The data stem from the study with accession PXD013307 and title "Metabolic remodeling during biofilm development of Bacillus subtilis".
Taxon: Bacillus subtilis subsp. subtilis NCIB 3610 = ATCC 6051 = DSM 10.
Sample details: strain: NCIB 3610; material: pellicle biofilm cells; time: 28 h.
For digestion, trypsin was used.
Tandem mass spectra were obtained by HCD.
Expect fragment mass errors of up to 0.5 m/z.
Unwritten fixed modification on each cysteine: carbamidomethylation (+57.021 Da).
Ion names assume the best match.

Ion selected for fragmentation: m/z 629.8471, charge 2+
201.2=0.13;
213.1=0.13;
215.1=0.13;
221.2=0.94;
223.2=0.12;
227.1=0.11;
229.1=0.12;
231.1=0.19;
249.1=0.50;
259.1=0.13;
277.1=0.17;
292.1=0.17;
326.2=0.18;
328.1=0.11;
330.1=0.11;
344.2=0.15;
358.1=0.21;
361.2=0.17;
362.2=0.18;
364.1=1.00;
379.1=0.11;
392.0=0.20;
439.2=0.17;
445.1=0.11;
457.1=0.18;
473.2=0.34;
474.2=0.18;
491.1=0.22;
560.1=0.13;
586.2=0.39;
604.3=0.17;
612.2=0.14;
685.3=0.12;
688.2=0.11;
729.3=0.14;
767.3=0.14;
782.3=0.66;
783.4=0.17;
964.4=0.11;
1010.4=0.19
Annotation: 213.1 y2+ | 326.2 y3+ | 439.2 y4+ | 586.2 y5+ | 685.3 y6+ | 782.3 y7+ | 249.1 b2+ | 364.1 b3+ | 231.1 b2-H2O+ | 221.2 a2+ | 783.4 y7+ M+1
Match: TFDLPVFLLGH
Match confidence: confident
Formula: C62H91N13O15 | Bond coverage: 8 of 10 | Protein match: Phospholipase YtpA (ytpA, O34705) | Precursor neutral mass: 1257.680 Da | Specificity: one end was not made by the enzyme